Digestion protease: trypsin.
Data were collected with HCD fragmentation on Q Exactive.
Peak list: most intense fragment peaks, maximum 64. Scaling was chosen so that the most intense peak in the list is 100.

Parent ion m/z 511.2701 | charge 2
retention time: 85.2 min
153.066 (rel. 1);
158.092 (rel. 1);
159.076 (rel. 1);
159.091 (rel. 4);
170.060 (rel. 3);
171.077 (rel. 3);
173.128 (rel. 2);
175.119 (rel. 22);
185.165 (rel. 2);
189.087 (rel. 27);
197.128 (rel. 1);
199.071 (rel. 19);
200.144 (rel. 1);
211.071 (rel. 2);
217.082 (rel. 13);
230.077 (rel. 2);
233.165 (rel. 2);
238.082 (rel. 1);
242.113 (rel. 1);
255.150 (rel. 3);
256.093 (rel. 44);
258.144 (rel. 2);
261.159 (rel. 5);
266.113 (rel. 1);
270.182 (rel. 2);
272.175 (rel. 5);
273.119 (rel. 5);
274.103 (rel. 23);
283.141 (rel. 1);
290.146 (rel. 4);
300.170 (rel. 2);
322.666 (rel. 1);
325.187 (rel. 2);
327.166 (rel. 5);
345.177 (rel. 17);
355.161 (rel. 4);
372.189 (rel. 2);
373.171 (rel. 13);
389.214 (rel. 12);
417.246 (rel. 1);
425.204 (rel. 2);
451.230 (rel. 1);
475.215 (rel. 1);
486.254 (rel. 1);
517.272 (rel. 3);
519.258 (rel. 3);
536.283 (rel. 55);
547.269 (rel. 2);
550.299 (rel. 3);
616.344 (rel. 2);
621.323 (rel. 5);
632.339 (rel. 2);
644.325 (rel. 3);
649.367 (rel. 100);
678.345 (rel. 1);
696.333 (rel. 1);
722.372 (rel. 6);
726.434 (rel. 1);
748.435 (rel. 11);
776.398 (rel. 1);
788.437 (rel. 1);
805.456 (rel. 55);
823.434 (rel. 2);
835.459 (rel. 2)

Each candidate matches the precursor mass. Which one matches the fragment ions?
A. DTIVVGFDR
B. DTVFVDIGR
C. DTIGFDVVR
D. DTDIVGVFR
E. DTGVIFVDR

DTGVIFVDR, choice E.

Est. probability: 99%
Fragment assignments: [(158.092, "y1-NH3"), (159.076, "int(TG)"), (175.119, "y1"), (189.087, "a2"), (199.071, "b2-H2O"), (217.082, "b2"), (233.165, "int(IF-CO)"), (256.093, "b3-H2O"), (258.144, "int(TGV)"), (261.159, "int(IF)"), (270.182, "int(GVI)"), (273.119, "y2-NH3"), (274.103, "b3"), (290.146, "y2"), (325.187, "y5^2"), (345.177, "a4"), (355.161, "b4-H2O"), (372.189, "y3-NH3"), (373.171, "b4"), (389.214, "y3"), (417.246, "int(GVIF)"), (486.254, "b5"), (519.258, "y4-NH3"), (536.283, "y4"), (632.339, "y5-NH3"), (649.367, "y5"), (748.435, "y6"), (788.437, "y7-NH3"), (805.456, "y7")]